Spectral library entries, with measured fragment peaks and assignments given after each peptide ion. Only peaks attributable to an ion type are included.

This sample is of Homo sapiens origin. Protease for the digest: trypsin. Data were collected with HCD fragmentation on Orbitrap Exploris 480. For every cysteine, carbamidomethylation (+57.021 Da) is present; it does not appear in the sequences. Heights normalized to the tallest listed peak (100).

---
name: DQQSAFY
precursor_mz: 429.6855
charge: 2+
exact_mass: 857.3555
peak_mz: [101.071, 120.081, 136.076, 159.078, 182.081, 216.099, 227.067, 244.093, 257.125, 269.125, 287.136, 329.150, 354.142, 355.125, 372.152, 441.174, 459.184, 512.211, 530.224]
height: [9, 96, 77, 3, 100, 7, 4, 23, 4, 9, 5, 11, 4, 4, 12, 15, 8, 13, 6]
annotation: ["imm. Q", "imm. F", "imm. Y", "internal SA", "y(1)", "a(2)", "b(2)-NH3", "b(2)", "internal QQ", "internal QSA-H2O", "internal QSA", "y(2)", "b(3)-H2O", "b(3)-NH3", "b(3)", "b(4)-H2O", "b(4)", "b(5)-H2O", "b(5)"]
Assignment confidence: almost certain

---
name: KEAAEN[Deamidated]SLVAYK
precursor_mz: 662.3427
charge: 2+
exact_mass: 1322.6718
peak_mz: [147.113, 240.135, 258.145, 310.177, 311.175, 312.155, 329.183, 381.214, 400.220, 480.284, 529.262, 593.367, 644.284, 653.837, 680.400, 731.318, 795.426, 844.405, 906.461, 924.469, 943.475, 995.508, 1014.511, 1066.543, 1177.575, 1195.588]
height: [65, 58, 21, 58, 14, 7, 15, 57, 13, 17, 20, 8, 27, 39, 44, 7, 54, 32, 7, 35, 34, 42, 58, 100, 30, 66]
annotation: ["y(1)", "b(2)-H2O", "b(2)", "y(2)", "b(3)-H2O", "b(3)-NH3", "b(3)", "y(3)", "b(4)", "y(4)", "b(5)", "y(5)", "b(6)", "precursor-NH3++", "y(6)", "b(7)", "y(7)", "b(8)", "y(8)-H2O", "y(8)", "b(9)", "y(9)", "b(10)", "y(10)", "b(11)", "y(11)"]
Assignment confidence: almost certain

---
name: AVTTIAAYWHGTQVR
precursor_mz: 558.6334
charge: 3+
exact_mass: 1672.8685
peak_mz: [159.092, 171.113, 175.119, 185.093, 187.144, 201.124, 203.103, 215.140, 349.191, 355.199, 442.228, 523.763, 560.317, 594.800, 651.343, 697.376, 701.867, 752.392, 883.456, 1046.518, 1117.555, 1188.593]
height: [38, 71, 28, 32, 42, 17, 28, 39, 39, 18, 17, 22, 79, 73, 44, 100, 19, 37, 73, 52, 37, 43]
annotation: ["imm. W", "b(2)", "y(1)", "internal TT-H2O", "internal TI-CO", "internal VT", "internal TT", "internal TI", "y(6)++", "b(4)-H2O", "y(7)++", "y(8)++", "y(5)", "y(10)++", "y(11)++", "y(6)", "y(12)++", "y(13)++", "y(7)", "y(8)", "y(9)", "y(10)"]
Assignment confidence: almost certain